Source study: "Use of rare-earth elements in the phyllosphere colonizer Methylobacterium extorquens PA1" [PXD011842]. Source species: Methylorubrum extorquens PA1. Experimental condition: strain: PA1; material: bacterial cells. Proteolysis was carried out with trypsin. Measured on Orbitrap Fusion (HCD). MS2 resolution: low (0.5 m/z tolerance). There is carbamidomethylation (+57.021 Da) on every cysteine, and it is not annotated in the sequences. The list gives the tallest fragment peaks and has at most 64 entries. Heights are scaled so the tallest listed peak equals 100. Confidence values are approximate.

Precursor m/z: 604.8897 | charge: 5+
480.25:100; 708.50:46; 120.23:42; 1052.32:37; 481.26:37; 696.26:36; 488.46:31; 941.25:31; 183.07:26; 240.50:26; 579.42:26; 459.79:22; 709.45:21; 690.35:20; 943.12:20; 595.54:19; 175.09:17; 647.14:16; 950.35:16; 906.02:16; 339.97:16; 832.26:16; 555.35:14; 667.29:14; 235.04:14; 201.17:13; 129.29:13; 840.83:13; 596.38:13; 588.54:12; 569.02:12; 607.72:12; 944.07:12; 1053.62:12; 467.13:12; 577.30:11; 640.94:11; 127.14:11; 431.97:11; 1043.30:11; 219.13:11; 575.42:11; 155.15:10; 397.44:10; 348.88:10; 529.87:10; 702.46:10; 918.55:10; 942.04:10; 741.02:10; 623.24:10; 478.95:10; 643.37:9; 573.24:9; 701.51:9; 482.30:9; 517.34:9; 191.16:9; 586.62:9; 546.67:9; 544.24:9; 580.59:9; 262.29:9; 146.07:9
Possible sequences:
  MSPHENPSVETRTESDTFGPIEVPAHR | 90%
Modified residues: none
Calculated monoisotopic mass: 3019.4094 Da
Mass error: +0.9 ppm
Matched intensity: 47%
Backbone bonds with an ion: 10 of 26
Observed mass: 3019.412 Da
Order not shown by the fragments: M1-S2, P3-N6, S8-T17, P20-I21, P24-H26
Assignments: [(175.09, "y1"), (480.25, "y4"), (579.42, "y5"), (708.50, "y6"), (918.55, "y8"), (459.79, "y8^2"), (488.46, "y9^2"), (219.13, "b2"), (696.26, "b6"), (348.88, "b6^2"), (397.44, "b7^2"), (950.35, "b17^2"), (1052.32, "b19^2"), (690.35, "y6-H2O"), (191.16, "a2"), (120.23, "imm. F"), (481.26, "y4+i"), (580.59, "y5+i"), (709.45, "y6+i")]